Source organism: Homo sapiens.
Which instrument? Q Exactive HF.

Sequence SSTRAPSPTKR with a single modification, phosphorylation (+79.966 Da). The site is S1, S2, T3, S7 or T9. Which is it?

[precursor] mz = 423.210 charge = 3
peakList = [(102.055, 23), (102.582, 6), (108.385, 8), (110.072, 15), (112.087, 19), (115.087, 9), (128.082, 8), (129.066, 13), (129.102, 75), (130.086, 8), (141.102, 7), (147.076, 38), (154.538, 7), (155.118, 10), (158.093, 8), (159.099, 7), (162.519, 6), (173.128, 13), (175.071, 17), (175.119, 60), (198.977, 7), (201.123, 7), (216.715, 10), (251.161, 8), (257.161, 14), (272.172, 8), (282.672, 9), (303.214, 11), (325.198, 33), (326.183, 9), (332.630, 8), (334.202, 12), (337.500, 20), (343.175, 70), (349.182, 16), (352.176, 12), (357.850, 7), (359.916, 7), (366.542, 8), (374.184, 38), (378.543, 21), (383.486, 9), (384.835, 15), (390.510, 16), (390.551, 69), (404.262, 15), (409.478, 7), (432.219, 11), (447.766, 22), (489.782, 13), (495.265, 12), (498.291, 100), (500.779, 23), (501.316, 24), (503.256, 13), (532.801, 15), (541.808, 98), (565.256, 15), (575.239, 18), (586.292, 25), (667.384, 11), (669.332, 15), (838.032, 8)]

The assignment to S7 agrees with y4²⁺ at 251.161, y3 at 404.262 and y4 at 501.316, while the assignment to T9 does not. There is a fit between b4 at 432.219 and b5 at 503.256 and S7, and none between b4 at 432.219 and b5 at 503.256 and T3. Fits S7, not S2: b2 at 175.071, b4 at 432.219 and b5 at 503.256. The site is S7, and the peptide is written SSTRAPS(+79.97)PTKR.

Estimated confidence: very strong
Fragment matches: 112.09 -> R-NH3 immonium, 147.08 -> a2, 158.09 -> y1-NH3, 175.07 -> b2, 175.12 -> y1, 251.16 -> y4²⁺, 303.21 -> y2, 325.20 -> internal RAP, 374.18 -> y6-H2O²⁺, 390.55 -> parent-H3PO4³⁺, 404.26 -> y3, 432.22 -> b4, 447.77 -> y8-H3PO4²⁺, 498.29 -> y9-H3PO4²⁺, 501.32 -> y4, 503.26 -> b5, 541.81 -> y10-H3PO4²⁺, 667.38 -> y6-H3PO4, 669.33 -> b7-H3PO4